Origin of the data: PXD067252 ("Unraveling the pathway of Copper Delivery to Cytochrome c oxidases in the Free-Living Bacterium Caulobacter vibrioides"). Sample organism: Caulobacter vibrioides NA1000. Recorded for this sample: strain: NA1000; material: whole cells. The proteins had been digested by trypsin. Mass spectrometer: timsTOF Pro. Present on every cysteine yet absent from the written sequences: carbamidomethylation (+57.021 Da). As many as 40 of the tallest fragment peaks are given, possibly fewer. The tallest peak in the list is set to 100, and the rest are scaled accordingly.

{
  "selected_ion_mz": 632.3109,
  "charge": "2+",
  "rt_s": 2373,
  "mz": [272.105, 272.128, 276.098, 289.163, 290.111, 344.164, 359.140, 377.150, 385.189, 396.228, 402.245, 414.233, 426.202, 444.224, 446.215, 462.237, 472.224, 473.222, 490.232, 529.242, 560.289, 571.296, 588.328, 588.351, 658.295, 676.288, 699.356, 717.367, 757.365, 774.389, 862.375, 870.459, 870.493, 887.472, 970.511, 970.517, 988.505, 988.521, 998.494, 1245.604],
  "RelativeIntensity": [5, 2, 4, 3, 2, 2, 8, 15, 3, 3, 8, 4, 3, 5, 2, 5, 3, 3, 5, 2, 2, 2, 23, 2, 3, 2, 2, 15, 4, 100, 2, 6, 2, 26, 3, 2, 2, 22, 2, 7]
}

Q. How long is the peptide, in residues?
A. Peptide length = 11 residues.

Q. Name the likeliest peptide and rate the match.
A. SGMTLGEWLNR [secure]

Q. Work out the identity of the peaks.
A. 289.163 [y2 +NR], 402.245 [y3 +L], 588.328 [y4 +W], 717.367 [y5 +E], 774.389 [y6 +G], 887.472 [y7 +L], 988.521 [y8 +T], 560.289 [y9++ +M], 276.098 [b3 +SGM], 377.150 [b4 +T], 490.232 [b5 +L], 676.288 [b7 +GE], 862.375 [b8 +W], 571.296 [y4-NH3], 699.356 [y5-H2O], 757.365 [y6-NH3], 970.511 [y8-H2O], 359.140 [b4-H2O], 472.224 [b5-H2O], 529.242 [b6-H2O], 462.237 [a5]

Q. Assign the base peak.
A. Assignment for m/z 774.389: y6, i.e. the last 6 residues (GEWLNR), charge 1+.

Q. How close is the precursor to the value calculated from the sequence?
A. m/z calculated: 632.3112. Resulting error: -0.4 ppm.

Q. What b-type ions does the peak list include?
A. b3, b4, b5, b7 and b8.

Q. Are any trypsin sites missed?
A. Zero missed sites.